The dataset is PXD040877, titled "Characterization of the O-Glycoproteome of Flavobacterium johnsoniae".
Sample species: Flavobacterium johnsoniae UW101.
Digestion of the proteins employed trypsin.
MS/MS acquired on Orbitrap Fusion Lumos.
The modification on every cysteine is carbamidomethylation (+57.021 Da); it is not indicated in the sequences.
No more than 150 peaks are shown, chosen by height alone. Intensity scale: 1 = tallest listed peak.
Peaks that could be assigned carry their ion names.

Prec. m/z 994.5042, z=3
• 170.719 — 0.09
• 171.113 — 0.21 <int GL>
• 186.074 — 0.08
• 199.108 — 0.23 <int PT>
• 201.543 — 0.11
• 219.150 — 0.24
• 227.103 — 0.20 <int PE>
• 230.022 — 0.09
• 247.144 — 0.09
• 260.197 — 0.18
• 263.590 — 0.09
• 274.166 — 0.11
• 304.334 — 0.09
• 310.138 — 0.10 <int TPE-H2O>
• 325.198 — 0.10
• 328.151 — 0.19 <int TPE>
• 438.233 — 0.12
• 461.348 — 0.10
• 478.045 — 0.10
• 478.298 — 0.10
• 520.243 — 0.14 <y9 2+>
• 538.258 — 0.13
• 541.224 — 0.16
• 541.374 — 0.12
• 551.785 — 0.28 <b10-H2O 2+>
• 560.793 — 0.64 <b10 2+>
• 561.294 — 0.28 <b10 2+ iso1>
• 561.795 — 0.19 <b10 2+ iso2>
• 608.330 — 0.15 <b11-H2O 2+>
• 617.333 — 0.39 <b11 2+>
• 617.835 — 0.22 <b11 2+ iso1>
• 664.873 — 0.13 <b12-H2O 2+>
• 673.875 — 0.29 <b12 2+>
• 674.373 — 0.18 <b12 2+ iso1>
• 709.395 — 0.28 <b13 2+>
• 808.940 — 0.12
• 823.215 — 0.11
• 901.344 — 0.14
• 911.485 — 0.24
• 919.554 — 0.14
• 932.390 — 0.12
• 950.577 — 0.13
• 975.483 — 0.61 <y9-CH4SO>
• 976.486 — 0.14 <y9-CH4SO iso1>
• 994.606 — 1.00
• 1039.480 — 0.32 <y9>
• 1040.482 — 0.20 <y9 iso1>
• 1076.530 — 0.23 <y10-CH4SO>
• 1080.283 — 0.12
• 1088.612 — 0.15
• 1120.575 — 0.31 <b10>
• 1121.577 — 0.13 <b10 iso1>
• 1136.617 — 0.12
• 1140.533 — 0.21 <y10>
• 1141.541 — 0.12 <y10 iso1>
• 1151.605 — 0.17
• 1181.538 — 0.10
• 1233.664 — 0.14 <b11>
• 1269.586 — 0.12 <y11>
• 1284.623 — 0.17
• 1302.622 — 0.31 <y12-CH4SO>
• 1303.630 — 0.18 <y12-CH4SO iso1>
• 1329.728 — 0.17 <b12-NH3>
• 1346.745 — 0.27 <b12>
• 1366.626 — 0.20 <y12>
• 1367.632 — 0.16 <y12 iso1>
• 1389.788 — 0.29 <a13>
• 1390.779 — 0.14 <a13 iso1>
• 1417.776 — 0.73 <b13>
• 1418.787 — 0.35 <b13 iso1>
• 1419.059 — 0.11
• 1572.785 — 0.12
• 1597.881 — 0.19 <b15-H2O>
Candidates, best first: {"EALDHGLRIDILAPTPETPSM(ox)TM(ox)ALEK": 0.90}
Monoisotopic mass: 2980.4886 Da | Precursor error: +0.7 ppm | Explained intensity: 65% | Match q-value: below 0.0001 | Neutral mass: 2980.491 Da | Stretches of unproven order: E1-D10, P14-T15, P19-K27